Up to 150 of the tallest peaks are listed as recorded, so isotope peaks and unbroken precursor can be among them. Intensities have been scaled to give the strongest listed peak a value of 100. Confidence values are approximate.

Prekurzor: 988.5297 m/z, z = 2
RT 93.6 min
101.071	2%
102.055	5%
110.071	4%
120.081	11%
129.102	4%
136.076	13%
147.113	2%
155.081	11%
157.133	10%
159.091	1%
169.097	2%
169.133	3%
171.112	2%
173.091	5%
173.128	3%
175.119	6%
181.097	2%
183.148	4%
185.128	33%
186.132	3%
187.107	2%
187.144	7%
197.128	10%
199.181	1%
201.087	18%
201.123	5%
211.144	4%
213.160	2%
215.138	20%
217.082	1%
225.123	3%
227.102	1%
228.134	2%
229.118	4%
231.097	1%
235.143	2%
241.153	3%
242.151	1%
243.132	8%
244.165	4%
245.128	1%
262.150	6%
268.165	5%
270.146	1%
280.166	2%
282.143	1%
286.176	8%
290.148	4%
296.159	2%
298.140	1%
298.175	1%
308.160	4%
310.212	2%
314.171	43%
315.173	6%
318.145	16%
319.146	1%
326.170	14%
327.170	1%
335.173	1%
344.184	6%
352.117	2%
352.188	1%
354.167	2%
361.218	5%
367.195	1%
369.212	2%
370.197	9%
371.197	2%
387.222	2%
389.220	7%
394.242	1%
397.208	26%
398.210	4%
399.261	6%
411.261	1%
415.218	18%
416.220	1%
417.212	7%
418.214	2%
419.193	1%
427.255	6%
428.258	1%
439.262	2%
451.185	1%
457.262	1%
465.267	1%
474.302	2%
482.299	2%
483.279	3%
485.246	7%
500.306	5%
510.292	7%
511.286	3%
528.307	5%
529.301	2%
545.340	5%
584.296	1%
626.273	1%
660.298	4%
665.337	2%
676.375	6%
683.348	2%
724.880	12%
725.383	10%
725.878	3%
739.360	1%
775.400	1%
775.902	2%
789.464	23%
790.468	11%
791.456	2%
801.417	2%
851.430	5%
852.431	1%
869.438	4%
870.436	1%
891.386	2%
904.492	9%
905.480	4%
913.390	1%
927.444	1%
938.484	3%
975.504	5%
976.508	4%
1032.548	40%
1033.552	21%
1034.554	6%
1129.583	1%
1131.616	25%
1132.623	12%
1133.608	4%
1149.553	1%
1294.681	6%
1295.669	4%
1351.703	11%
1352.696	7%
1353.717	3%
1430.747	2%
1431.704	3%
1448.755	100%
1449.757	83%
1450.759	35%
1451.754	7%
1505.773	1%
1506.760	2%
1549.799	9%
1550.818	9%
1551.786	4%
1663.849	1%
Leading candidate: IAELTPGYVGADLMALVSR
Confidence in the match: 99%
Modified residues: none | Monoisotopic mass: 1975.0448 Da | Precursor mass error: -0.0 ppm | Explained intensity: 75% | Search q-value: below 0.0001 | From protein: Smallminded, isoform A (smid, Q9VS62) | Species: Drosophila melanogaster | Observed mass: 1975.045 Da
Annotated peaks: y14+ = 1448.755 | y14+ iso1 = 1449.757 | b3+ = 314.171 | y10+ = 1032.548 | y14+ iso2 = 1450.759 | b2+ = 185.128 | y11+ = 1131.616 | y7+ = 789.464 | y10+ iso1 = 1033.552 | internal-LT = 215.138 | internal-AE = 201.087 | internal-AELT = 415.218 | internal-PGY = 318.145 | internal-ELT-H2O = 326.170 | imm Y = 136.076 | y14++ = 724.880 | y11+ iso1 = 1132.623 | y13+ = 1351.703 | internal-PG = 155.081 | y7+ iso1 = 790.468 | internal-LT-H2O = 197.128 | a2+ = 157.133 | y14++ iso1 = 725.383 | y8+ = 904.492 | y15+ = 1549.799 | a3+ = 286.176 | internal-EL = 243.132 | y14+ iso3 = 1451.754 | internal-PGYV = 417.212 | b5-H2O+ = 510.292 | internal-LT-CO = 187.144 | y13+ iso1 = 1352.696 | y12+ = 1294.681 | b3+ iso1 = 315.173 | b4+ = 427.255 | internal-ELT = 344.184 | a4+ = 399.261 | y10+ iso2 = 1034.554 | y2+ = 262.150 | y1+ = 175.119 | y6+ = 676.375 | imm E = 102.055 | internal-AE-CO = 173.091 | internal-DL-CO = 201.123 | y3+ = 361.218 | y5+ = 545.340 | internal-DL = 229.118 | b14+ = 1431.704 | internal-EL-H2O = 225.123 | b2+ iso1 = 186.132 | internal-LTPG = 369.212 | b3-H2O+ = 296.159 | internal-LV = 213.160 | y14-H2O+ = 1430.747 | internal-VGA = 228.134 | internal-VS-H2O = 169.097 | y4+ = 474.302 | y15++ iso1 = 775.902 | internal-PGYV iso1 = 418.214 | internal-VS = 187.107 | y15++ = 775.400 | internal-TPGY = 419.193 | internal-AELT iso1 = 416.220 | b4+ iso1 = 428.258 | internal-PGY iso1 = 319.146

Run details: Sample from Drosophila melanogaster. The peptides come from proteins digested with trypsin. Instrument: Q Exactive; fragmentation: HCD.